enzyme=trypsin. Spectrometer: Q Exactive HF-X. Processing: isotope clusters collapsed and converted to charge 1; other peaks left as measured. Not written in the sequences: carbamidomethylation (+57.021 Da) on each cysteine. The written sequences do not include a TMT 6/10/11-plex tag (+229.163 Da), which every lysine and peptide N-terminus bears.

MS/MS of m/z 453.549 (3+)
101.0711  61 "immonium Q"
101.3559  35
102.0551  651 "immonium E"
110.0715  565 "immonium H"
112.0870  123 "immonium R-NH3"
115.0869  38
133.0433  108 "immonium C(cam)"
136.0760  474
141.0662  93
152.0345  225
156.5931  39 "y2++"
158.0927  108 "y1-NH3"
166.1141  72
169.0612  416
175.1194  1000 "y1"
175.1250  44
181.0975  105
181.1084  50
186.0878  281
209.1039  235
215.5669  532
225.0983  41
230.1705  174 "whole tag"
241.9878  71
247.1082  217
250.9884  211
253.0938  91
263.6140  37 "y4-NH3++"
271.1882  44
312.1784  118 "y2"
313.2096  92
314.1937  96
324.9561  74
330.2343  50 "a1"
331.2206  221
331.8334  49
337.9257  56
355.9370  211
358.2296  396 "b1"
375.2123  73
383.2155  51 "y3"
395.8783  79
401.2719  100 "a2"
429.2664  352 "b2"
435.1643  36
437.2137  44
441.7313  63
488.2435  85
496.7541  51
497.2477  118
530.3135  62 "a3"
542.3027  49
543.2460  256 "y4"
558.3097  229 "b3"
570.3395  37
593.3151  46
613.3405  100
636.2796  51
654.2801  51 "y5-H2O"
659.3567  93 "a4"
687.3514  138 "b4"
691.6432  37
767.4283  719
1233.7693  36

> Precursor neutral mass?
That works out to 1357.625 Da: (m/z − 1.00728) × 3.

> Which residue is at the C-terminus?
Arginine, R.

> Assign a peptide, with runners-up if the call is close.
- QAEEECAHR: 99%